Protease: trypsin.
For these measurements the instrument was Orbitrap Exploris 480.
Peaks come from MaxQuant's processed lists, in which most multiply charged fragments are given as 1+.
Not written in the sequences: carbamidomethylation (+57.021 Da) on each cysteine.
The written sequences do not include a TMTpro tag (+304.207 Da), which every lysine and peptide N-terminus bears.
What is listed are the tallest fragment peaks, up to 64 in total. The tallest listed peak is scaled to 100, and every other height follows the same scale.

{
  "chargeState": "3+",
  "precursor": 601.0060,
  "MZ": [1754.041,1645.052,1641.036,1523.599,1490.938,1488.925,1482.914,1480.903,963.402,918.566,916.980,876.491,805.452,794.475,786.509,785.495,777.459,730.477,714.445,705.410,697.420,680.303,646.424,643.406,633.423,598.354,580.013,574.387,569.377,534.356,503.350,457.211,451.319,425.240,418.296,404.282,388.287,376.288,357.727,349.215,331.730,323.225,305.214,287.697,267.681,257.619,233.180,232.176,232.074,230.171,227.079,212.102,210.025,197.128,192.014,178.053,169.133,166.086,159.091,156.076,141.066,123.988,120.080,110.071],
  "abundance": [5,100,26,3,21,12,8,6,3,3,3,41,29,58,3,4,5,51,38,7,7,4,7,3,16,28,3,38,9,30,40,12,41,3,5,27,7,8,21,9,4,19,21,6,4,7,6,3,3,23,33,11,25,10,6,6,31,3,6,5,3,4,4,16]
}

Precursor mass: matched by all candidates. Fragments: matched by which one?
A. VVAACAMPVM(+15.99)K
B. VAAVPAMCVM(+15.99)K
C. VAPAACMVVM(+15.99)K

Which one? A, VVAACAMPVM(+15.99)K. Matched b and y ions by option: 10 for A, 5 for B and 7 for C.

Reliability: high
Matched peaks: intact tag = 305.214, y3^2 = 349.215, a1 = 376.288, b1 = 404.282, y1 = 451.319, b2 = 503.350, y2-CH4SO = 534.356, b3 = 574.387, y2 = 598.354, y3-CH4SO = 633.423, y3 = 697.420, y4-CH4SO = 730.477, a5 = 777.459, y4 = 794.475, b5 = 805.452, b6 = 876.491